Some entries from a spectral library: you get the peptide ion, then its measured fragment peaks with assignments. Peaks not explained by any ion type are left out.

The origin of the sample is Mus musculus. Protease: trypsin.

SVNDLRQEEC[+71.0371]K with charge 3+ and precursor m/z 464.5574
BEGIN PEAKS
(101.0713,9) Imm-Q
(102.0553,11) Imm-E
(129.1022,41) y1-H2O
(130.0862,15) y1-NH3
(147.1126,23) y1
(159.1126,100) a2
(187.1075,20) b2
(201.1233,8) int(DL-CO)
(229.1173,8) int(DL)
(321.1588,21) y2
(488.7469,36) y7(2+)
(594.7665,10) y9-NH3(2+)
(603.2817,55) y9(2+)
(652.8124,6) y10(2+)
END PEAKS
Estimated probability: 90%

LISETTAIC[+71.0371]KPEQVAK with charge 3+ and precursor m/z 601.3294
BEGIN PEAKS
(101.0715,5) Imm-Q
(102.0555,5) Imm-E
(129.1022,32) y1-H2O
(130.0863,11) y1-NH3
(147.1125,16) y1
(185.0919,9) int(TT-H2O)
(189.0864,7) int(SE-CO)
(199.1802,100) a2
(200.1391,6) y2-H2O
(201.1229,13) y2-NH3
(203.1024,4) int(TT)
(217.0819,15) int(SE)
(218.1498,12) y2
(227.1754,18) b2
(300.1199,5) int(SET-H2O)
(303.1479,8) int(C[+71.0371]K)
(317.2182,5) y3
(318.1286,6) int(SET)
(355.1588,6) int(PEQ)
(543.8063,4) y9(2+)
(629.8434,7) y11(2+)
(671.3702,33) y6
(680.3694,14) y12(2+)
(744.8893,4) y13(2+)
(779.4002,6) y14-H2O(2+)
(788.4048,42) y14(2+)
(799.4675,11) y7
(973.5121,31) y8
(1086.5977,14) y9
(1157.6334,10) y10
(1258.6893,5) y11
END PEAKS
Estimated probability: 90%